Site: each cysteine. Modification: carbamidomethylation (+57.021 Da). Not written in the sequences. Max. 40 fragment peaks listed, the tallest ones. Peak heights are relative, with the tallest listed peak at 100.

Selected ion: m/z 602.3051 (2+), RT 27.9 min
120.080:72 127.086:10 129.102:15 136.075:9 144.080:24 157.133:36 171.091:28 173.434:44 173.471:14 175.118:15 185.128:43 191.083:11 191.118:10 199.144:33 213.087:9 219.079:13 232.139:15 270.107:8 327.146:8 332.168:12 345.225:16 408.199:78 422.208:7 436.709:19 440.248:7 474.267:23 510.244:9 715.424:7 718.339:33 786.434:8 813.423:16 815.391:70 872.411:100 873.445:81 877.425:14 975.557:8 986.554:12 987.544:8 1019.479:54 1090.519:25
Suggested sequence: IAFGPDEEIGR
How sure: 99%
Error: +2.1 ppm
Intensity explained: 61%
Bond coverage: 9 of 10
Residues whose order the peaks leave open: D6-E7
Matched peaks: 872.411 [y8], 408.199 [y7(2+)], 120.080 [immonium F], 815.391 [y7], 1019.479 [y9], 185.128 [b2], 157.133 [a2], 718.339 [y6], 1090.519 [y10], 474.267 [y4], 436.709 [y8(2+)], 345.225 [y3], 232.139 [y2], 175.118 [y1], 510.244 [y9(2+)], 213.087 [int PD], 270.107 [int GPD]

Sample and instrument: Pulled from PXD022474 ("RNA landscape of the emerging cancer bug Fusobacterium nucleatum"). Organism of origin: Fusobacterium nucleatum subsp. nucleatum ATCC 23726. Conditions of this sample: strain: ATCC 23726. Protein digestion was performed with trypsin. Which instrument and fragmentation? Orbitrap Fusion and HCD.